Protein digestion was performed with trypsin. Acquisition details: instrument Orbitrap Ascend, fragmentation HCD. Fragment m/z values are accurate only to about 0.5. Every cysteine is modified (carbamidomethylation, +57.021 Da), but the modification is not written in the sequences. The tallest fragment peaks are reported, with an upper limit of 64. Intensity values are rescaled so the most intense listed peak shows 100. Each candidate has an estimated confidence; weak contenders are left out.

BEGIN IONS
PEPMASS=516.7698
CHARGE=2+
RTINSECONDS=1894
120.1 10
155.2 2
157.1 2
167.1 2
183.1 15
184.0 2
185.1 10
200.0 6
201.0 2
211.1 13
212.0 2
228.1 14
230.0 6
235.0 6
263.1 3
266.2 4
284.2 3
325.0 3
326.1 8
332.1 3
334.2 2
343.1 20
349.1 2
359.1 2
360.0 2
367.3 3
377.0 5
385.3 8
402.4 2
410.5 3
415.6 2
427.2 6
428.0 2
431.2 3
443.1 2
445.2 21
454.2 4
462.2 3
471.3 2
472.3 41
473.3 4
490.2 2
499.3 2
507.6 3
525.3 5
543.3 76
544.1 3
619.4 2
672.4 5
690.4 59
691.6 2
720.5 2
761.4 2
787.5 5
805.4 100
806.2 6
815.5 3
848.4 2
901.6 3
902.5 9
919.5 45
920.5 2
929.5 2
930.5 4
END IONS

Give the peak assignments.
imm(F): 120.1
y1-H2O: 167.1
y1: 185.1
b2-NH3: 211.1
b2: 228.1
y2-H2O: 266.2
y2: 284.2
b3-NH3: 326.1
b3: 343.1
y3-H2O: 367.3
y3: 385.3
y4-H2O: 454.2
a4: 462.2
y4: 472.3
y5-H2O: 525.3
y5: 543.3
y6-H2O: 672.4
y6: 690.4
y6 isotope: 691.6
y7-H2O: 787.5
y7: 805.4
y7 isotope: 806.2
b8: 848.4
y8-NH3: 902.5
y8: 919.5
y8 isotope: 920.5

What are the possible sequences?
LNDFASTVR(+10.01), confident